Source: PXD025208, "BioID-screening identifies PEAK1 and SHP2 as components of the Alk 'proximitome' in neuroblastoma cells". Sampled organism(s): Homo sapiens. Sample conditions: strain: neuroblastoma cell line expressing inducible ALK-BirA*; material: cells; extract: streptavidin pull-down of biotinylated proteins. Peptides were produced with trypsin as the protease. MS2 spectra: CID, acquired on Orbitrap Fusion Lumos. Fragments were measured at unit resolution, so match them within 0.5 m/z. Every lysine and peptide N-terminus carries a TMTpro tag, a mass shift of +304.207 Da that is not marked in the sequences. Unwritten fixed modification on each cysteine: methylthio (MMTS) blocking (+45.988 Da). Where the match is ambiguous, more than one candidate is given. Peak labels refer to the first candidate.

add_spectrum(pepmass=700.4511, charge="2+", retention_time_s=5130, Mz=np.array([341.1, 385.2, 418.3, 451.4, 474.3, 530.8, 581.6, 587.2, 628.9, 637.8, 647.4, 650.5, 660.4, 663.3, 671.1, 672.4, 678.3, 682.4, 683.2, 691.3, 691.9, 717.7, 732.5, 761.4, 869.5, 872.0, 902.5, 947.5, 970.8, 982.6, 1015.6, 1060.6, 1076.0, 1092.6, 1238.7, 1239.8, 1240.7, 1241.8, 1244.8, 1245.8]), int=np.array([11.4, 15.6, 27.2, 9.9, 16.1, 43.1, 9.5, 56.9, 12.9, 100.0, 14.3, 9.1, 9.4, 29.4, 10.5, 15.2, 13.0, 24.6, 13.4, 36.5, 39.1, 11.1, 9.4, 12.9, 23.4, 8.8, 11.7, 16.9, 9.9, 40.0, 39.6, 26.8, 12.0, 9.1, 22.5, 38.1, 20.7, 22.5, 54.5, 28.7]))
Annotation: 385.2 (y3) | 869.5 (y8) | 982.6 (y9) | 418.3 (b1) | 902.5 (b6) | 1015.6 (b7) | 761.4 (a5) | 691.3 (precursor-H2O++)
Best match: LLGNSLLPIR (prob. 0.90)
Chemical formula: C58[13C]7H115N15[15N]2O16 | Matched intensity: 22% | Backbone bonds with an ion: 4 of 9 | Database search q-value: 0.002 | Protein's organism: Homo sapiens | Order not shown by the fragments: G3-L6, P8-R10